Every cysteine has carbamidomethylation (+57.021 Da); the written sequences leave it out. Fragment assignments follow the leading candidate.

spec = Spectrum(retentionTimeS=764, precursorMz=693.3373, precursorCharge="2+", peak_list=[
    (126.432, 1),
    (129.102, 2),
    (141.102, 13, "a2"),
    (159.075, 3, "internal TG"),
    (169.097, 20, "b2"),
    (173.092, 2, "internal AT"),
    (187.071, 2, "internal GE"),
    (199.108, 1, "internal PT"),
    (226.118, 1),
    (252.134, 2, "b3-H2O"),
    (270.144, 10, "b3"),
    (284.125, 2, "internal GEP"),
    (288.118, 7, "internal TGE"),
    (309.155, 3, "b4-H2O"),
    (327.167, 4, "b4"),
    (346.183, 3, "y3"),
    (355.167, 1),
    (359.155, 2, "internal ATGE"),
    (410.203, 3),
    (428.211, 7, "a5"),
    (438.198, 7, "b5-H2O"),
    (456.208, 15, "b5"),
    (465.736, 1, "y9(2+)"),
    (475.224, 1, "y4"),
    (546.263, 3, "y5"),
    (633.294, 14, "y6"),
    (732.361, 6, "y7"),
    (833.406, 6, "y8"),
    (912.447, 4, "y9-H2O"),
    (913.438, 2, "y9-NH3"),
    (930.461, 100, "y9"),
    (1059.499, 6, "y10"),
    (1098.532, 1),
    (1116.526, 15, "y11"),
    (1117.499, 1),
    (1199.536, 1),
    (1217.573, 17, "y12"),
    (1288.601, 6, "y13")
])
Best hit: PATGEPTVSAENGR, probability 99%
Mods: none
Elemental formula: C56H92N18O23
Precursor error: +1.3 ppm
Matched intensity: 96%
Backbone bonds with an ion: 11 of 13
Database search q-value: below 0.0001
Protein: Pyrroloquinoline quinone-dependent pyranose dehydrogenase beta-propeller domain-containing protein (SMACR_09305, A0A8S8ZWW0)
Order taken from the database: N12-R14

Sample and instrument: The sample analysed here came from Sordaria macrospora. Conditions of this sample: strain: R19027 (wild type); genotype: wild type; genome: PRJNA391581; material: mycelium; time: 7 days; medium: BMM liquid medium; method: trypsin digestion, pH 8. The protein sample was treated with trypsin for digestion.